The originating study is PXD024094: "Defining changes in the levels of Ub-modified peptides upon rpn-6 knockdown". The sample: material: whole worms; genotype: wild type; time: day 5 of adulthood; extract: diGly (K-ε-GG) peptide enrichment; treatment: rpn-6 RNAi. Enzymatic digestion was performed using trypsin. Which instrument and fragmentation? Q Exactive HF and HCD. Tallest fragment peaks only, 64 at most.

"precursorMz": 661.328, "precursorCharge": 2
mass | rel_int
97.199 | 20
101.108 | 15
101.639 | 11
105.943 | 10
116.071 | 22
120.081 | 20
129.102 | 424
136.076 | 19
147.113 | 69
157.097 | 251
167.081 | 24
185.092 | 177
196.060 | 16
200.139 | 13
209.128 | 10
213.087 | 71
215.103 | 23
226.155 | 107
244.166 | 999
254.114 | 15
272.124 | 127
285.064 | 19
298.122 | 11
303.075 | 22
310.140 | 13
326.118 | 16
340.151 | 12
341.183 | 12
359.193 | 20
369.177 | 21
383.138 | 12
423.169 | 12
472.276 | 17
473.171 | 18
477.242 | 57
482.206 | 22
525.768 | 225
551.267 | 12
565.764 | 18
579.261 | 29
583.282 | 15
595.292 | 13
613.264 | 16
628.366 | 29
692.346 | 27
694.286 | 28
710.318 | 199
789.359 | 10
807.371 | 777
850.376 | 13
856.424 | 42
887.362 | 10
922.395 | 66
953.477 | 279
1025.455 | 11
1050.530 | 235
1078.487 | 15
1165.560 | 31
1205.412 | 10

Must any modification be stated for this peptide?
Yes, as follows: N-ethylmaleimide on C6.

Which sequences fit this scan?
GVDPPC(nem)GVLDPK (0.99)

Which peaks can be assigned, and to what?
* 147.113 = y1
* 244.166 = y2
* 359.193 = y3
* 472.276 = y4
* 628.366 = y6
* 856.424 = y7
* 953.477 = y8
* 477.242 = y8^2
* 1050.530 = y9
* 525.768 = y9^2
* 1165.560 = y10
* 583.282 = y10^2
* 157.097 = b2
* 272.124 = b3
* 369.177 = b4
* 694.286 = b6
* 850.376 = b8
* 1078.487 = b10
* 226.155 = y2-H2O
* 341.183 = y3-H2O
* 254.114 = b3-H2O
* 129.102 = a2
* 185.092 = internal-DP-CO
* 213.087 = internal-DP
* 215.103 = internal-VD
* 298.122 = internal-PC(nem)-CO
* 310.140 = internal-DPP
* 326.118 = internal-PC(nem)
* 383.138 = internal-PC(nem)G
* 423.169 = internal-PPC(nem)
* 482.206 = internal-PC(nem)GV
* 579.261 = internal-PPC(nem)GV
* 595.292 = internal-PC(nem)GVL
* 692.346 = internal-PPC(nem)GVL
* 710.318 = internal-PC(nem)GVLD
* 101.108 = K immonium

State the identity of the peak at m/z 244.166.
At m/z 244.166 the ion is y2, which denotes the last 2 residues (PK), charge 1+.